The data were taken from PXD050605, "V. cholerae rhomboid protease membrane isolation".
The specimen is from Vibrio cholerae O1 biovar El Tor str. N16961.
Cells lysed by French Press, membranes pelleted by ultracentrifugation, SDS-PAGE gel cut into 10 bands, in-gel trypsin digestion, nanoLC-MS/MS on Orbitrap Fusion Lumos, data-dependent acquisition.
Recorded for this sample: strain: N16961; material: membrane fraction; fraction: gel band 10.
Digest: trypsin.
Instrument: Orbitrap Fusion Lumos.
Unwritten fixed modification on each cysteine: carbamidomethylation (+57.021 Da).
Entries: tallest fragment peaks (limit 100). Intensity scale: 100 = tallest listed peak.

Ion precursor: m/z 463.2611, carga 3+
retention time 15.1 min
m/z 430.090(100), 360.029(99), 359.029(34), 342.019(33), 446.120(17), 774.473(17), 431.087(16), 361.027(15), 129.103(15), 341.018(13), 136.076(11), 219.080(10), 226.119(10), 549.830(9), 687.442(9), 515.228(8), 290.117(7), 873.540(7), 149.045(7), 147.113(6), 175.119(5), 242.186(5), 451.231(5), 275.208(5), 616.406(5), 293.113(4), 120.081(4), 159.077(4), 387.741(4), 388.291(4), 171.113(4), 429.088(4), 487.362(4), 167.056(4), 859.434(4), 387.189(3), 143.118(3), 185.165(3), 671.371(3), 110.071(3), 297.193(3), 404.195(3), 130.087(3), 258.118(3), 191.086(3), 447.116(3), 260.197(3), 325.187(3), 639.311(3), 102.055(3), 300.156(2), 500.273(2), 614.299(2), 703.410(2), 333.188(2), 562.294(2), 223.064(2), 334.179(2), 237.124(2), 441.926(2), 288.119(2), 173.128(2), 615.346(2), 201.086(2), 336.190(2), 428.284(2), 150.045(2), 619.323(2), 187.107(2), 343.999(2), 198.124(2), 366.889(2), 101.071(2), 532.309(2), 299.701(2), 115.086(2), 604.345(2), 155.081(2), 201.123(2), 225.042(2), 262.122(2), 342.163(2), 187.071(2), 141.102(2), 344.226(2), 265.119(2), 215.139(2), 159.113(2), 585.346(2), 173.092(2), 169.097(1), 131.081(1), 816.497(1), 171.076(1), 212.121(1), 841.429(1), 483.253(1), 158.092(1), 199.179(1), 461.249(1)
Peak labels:
101.071  imm. Q
102.055  imm. E
129.103  y(1)-H2O
130.087  y(1)-NH3
147.113  y(1)
155.081  b(2)-CH4SO
191.086  a(2)
219.080  b(2)
226.119  b(3)-CH4SO
262.122  a(3)
275.208  y(2)
290.117  b(3)
299.701  y(5)-H2O++
344.226  y(6)++
366.889  y(10)+++
387.741  y(7)++
388.291  y(3)
441.926  precursor-CH4SO+++
451.231  b(5)-CH4SO
487.362  y(4)
515.228  b(5)
549.830  y(10)++
585.346  y(11)++
614.299  b(6)
616.406  y(5)
687.442  y(6)
774.473  y(7)
873.540  y(8)
Leading candidate: M(+15.99)AAPQVSAEVLKK
Estimated probability: 0.90
Elemental formula: C60H106N16O19S
Backbone bonds with an ion: 10 of 12
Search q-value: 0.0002
From protein: Chaperone protein DnaK (dnaK, O34241)
Protein positions: 109-121
Neutral mass: 1386.761 Da
Order not shown by the fragments: M1-A2, P4-Q5